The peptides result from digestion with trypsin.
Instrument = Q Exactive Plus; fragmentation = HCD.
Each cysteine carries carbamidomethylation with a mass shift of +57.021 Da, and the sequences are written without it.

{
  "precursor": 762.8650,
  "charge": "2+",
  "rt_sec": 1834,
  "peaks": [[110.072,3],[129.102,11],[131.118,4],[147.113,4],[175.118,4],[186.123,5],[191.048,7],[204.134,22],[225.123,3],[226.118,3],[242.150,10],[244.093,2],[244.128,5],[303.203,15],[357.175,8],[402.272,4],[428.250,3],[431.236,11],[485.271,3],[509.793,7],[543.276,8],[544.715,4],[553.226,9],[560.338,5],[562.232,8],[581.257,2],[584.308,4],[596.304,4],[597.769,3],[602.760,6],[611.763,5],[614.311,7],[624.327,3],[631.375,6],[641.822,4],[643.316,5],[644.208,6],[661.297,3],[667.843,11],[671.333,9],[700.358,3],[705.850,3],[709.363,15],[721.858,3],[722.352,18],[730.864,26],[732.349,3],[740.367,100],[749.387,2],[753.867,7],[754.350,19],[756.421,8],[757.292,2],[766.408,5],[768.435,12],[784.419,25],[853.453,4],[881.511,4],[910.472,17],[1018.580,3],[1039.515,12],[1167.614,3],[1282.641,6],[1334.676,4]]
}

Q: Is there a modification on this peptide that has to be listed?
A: Yes. Modification(s): carbamylation on the N-terminus and oxidation on M1.

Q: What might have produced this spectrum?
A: (carb)-M(ox)SGGDHIHAGTVVGK
Confidence: 90%
Also possible: none found

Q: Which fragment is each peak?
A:
immonium H 110.072
y1-H2O 129.102
y1 147.113
y2-H2O 186.123
b1 191.048
y2 204.134
y3 303.203
y4 402.272
y10(2+) 509.793
b11-H2O(2+) 553.226
y6 560.338
b11(2+) 562.232
b12-H2O(2+) 602.760
b12(2+) 611.763
y13(2+) 624.327
y7 631.375
b6 644.208
b13(2+) 661.297
y14(2+) 667.843
parent-CH4SO(2+) 730.864
parent-NH3(2+) 754.350
b7 757.292
y8 768.435
y9 881.511
y10 1018.580
y14 1334.676